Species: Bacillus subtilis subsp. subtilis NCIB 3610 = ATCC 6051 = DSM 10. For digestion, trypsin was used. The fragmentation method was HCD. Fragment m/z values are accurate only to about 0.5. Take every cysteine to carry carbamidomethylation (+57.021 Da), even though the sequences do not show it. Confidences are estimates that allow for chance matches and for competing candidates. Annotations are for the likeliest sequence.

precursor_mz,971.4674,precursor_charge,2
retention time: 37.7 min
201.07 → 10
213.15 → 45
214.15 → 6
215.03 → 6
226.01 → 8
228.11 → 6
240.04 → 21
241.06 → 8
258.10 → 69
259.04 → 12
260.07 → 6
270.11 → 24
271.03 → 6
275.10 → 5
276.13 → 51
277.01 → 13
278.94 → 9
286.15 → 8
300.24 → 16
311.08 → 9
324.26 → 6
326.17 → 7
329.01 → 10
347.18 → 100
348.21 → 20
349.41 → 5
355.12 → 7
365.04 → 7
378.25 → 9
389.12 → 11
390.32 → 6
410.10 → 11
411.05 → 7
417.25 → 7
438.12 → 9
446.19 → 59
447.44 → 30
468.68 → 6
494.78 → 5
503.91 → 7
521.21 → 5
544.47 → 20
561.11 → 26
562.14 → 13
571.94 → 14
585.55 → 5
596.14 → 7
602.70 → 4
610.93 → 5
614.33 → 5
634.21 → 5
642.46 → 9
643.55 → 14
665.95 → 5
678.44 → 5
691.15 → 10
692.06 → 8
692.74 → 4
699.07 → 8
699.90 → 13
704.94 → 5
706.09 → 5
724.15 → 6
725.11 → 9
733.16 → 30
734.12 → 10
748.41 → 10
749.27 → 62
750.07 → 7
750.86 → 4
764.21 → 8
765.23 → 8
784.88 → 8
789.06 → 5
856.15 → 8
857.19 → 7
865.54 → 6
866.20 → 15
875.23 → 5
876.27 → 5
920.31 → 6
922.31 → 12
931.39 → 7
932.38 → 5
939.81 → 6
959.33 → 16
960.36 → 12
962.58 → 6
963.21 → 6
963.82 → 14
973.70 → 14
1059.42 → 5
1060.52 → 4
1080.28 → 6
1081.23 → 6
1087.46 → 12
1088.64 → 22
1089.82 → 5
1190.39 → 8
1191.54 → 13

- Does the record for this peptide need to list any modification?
  No.

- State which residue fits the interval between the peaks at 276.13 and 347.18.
  Difference 71.05, in line with alanine (A) (residue mass 71.04).

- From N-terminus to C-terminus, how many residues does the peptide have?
  Length: 16 residues.

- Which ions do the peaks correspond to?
  y3 at 347.18, y2-18 at 258.10, b12^2+ at 749.27, y4 at 446.19, y2 at 276.13, b2 at 213.15, b6 at 733.16, y5 at 561.11, b3 at 270.11, b8 at 959.33, b8 iso1 at 960.36, b9 at 1087.46, a4 at 389.12, b6 iso1 at 734.12, b4 at 417.25, a8 at 931.39

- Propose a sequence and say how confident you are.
  VIGFCRPEQMYDVAEK
Probability correct: 0.99
Next best: -

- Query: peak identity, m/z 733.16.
  The signal at m/z 733.16 is annotated b6: the first 6 residues (VIGFCR), charge 1+.

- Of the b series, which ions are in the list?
  b2, b3, b4, b6, b8, b9 and b12.

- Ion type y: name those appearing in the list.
  y2, y3, y4 and y5.

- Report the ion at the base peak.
  Ion y3 is the peak at m/z 347.18: the last 3 residues (AEK), charge 1+.